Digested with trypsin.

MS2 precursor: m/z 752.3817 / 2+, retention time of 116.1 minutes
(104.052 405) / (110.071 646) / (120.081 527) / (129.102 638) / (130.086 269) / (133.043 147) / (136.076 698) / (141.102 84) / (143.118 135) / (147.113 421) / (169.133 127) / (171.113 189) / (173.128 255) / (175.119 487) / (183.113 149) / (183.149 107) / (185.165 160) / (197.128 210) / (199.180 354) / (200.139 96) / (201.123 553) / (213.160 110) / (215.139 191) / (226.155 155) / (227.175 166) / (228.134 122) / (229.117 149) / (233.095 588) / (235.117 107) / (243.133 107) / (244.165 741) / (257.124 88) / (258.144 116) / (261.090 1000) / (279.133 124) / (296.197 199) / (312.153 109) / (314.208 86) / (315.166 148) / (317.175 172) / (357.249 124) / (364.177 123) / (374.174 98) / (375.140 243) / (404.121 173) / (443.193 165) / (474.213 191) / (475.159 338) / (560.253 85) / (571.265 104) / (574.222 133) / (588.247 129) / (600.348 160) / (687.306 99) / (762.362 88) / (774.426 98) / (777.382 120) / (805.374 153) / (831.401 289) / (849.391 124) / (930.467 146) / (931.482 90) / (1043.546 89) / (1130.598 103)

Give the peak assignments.
- y(1), 147.11
- y(2), 244.17
- y(3), 357.25
- y(7), 831.40
- y(8), 930.47
- y(9), 1043.55
- b(2), 261.09
- b(3), 374.17
- y(1)-H2O, 129.10
- y(1)-NH3, 130.09
- y(2)-H2O, 226.16
- b(4)-H2O, 443.19
- a(2), 233.10
- int ISL-H2O, 296.20
- int ISL, 314.21
- int C(cam)EN, 404.12
- int C(cam)ENA, 475.16
- immonium M, 104.05
- immonium C(cam), 133.04

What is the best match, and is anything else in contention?
MEISLVC(cam)ENALPK
Estimated probability: 99%

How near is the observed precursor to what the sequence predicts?
From the calculated m/z, 752.3809, an error of +1.0 ppm follows.

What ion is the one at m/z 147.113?
Assignment for m/z 147.113: y(1), i.e. the last residue (K), charge 1+.

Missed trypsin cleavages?
No.